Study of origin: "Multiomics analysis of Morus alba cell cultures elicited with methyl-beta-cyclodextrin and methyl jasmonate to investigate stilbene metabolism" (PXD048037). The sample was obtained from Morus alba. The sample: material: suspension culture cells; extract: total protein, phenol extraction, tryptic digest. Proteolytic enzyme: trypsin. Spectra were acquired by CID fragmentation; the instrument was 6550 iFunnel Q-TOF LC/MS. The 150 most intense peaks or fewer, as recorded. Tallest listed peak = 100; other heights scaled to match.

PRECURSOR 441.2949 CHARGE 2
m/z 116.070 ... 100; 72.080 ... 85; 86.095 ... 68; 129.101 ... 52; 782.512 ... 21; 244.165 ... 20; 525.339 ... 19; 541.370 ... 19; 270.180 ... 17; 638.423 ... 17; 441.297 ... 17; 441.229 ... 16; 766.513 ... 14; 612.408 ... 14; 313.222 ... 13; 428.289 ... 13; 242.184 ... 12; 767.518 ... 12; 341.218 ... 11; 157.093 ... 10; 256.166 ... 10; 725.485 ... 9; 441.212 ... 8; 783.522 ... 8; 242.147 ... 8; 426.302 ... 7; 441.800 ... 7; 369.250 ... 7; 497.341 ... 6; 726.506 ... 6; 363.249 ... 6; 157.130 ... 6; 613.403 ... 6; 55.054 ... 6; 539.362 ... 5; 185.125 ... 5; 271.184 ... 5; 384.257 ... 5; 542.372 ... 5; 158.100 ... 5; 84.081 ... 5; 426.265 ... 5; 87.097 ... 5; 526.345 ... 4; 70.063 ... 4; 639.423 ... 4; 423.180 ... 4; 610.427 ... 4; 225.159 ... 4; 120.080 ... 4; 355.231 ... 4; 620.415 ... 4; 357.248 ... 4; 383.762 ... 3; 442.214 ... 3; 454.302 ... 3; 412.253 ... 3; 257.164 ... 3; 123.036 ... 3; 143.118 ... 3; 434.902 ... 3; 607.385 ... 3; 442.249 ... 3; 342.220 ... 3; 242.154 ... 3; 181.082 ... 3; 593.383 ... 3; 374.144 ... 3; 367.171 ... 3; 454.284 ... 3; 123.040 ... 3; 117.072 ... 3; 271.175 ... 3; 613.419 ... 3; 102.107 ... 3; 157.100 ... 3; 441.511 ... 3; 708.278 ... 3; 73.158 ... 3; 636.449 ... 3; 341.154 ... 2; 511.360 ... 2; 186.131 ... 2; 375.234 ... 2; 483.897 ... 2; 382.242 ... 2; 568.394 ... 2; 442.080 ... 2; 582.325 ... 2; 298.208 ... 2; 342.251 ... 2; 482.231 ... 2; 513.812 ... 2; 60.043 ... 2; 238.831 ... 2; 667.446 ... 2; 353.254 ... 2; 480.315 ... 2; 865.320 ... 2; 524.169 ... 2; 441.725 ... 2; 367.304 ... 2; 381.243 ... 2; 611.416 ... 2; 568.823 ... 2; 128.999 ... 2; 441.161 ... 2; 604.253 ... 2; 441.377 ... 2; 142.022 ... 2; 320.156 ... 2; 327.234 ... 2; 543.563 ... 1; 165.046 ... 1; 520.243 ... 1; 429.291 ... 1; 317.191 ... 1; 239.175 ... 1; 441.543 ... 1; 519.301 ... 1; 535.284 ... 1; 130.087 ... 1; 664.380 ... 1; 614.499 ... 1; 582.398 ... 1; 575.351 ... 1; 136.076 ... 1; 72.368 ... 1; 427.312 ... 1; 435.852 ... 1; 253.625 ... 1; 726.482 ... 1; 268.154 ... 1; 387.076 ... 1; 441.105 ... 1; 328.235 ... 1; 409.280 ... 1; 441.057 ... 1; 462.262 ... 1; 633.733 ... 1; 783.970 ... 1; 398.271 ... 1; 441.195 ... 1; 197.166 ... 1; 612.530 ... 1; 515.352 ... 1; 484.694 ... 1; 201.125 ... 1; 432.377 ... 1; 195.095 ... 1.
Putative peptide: VGLALALKP
Est. probability: 99%
Other possibilities: -
Formula: C42H76N10O10 | Calculated mass: 880.5746 Da | Matched intensity: 69% | Backbone bonds with an ion: 8 of 8 | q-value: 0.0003 | Protein match: Mitochondrial outer membrane protein porin of 34 kDa (L484_001516, W9QZM5) | Residues whose order the peaks leave open: none
Peak assignments: 116.070 -> y1, 72.080 -> imm(V), 86.095 -> imm(L/I), 129.101 -> a2, 782.512 -> y8, 244.165 -> y2, 525.339 -> b6, 541.370 -> y5, 270.180 -> b3, 638.423 -> b7, 441.297 -> precursor 2+, 766.513 -> b8, 612.408 -> y6, 313.222 -> a4, 428.289 -> y4, 242.184 -> a3, 767.518 -> b8 isotope, 341.218 -> b4, 256.166 -> int(ALA), 725.485 -> y7, 783.522 -> y8 isotope, 242.147 -> int(GLA), 369.250 -> int(LALA), 497.341 -> a6, 363.249 -> y7 2+, 271.184 -> b3 isotope, 542.372 -> y5 isotope, 84.081 -> imm(K-NH3), 87.097 -> imm(L/I) isotope, 526.345 -> b6 isotope, 639.423 -> b7 isotope, 610.427 -> a7, 355.231 -> int(GLAL), 620.415 -> b7-H2O, 357.248 -> y3, 383.762 -> b8 2+, 454.302 -> b5, 342.220 -> b4 isotope, 117.072 -> y1 isotope, 429.291 -> y4 isotope, 726.482 -> y7 isotope